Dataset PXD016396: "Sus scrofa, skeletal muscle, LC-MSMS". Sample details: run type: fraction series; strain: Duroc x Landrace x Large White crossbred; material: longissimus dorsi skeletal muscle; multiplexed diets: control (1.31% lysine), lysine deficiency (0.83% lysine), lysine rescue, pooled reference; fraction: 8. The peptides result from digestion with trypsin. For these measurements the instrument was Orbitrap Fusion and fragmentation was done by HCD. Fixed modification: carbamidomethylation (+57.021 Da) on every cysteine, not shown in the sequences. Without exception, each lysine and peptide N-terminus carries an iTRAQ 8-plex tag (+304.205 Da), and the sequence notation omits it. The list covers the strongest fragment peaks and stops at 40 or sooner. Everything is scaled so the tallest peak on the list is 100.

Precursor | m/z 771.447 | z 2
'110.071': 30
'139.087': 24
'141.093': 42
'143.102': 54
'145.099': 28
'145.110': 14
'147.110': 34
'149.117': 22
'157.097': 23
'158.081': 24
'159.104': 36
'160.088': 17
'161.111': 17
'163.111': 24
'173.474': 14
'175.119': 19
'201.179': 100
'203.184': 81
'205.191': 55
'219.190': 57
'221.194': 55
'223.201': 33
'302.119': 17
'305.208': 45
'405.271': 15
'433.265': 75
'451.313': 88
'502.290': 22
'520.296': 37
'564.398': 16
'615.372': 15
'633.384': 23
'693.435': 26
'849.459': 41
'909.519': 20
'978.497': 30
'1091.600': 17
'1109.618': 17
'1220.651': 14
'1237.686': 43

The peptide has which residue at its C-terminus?
K (lysine).

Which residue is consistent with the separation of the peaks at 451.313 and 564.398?
The difference is 113.085, which corresponds to leucine or isoleucine (L/I), residue mass 113.084.

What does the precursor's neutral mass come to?
It comes to 1540.879 Da, via (m/z − 1.00728) × 2.

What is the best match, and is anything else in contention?
QSITDELK [99%]

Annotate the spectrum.
tag ion 305.208
a1 405.271
b1 433.265
y1 451.313
b2-H2O 502.290
b2 520.296
y2 564.398
b3-H2O 615.372
b3 633.384
y3 693.435
b5 849.459
y5 909.519
b6 978.497
b7 1091.600
y7 1109.618

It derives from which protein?
Sarcolemmal membrane-associated protein (SLMAP, A0A8D0M0R7), residues 793 to 800; number of other genes with the same peptide: 3.

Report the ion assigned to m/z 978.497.
You are looking at b6 at m/z 978.497, which corresponds to the first 6 residues (QSITDE), charge 1+.

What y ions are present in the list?
y1, y2, y3, y5 and y7.

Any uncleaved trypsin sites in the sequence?
None were missed.